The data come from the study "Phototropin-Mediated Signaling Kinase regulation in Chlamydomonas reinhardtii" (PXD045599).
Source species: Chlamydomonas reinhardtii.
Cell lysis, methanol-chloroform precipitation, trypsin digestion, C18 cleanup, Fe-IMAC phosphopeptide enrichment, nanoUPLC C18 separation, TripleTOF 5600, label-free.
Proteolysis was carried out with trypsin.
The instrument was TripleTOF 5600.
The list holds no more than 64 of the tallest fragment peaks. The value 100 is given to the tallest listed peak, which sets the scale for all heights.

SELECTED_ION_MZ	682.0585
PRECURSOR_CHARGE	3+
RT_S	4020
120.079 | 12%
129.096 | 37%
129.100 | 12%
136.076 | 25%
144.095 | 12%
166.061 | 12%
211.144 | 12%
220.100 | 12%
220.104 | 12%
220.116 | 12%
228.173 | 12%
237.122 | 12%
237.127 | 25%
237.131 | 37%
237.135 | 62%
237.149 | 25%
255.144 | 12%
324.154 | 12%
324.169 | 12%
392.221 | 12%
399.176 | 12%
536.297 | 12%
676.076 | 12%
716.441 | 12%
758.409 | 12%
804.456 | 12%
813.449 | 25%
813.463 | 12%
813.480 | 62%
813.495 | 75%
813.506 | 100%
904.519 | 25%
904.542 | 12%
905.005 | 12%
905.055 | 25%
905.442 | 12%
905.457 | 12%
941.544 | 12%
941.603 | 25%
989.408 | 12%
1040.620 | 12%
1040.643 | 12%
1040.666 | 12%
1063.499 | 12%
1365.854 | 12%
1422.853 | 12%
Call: VHSLANGPEVVKPLLEVSR
P(correct): 90%
Modifications: none; Formula: C91H154N26O27; Precursor mass error: +2.9 ppm; Share of listed intensity explained: 26%; Protein match: Uncharacterized protein (CHLRE_06g294950v5, A0A2K3DQI2); Protein positions: 198-216; Precursor neutral mass: 2043.154 Da
Peak assignments:
y4-NH3(2+)	237.122
b2	237.135
b3	324.169
y6	716.441
b8-H2O	758.409
y15(2+)	804.456
y7	813.480
y17(2+)	904.519
b9	905.442
y9	1040.643
y13	1422.853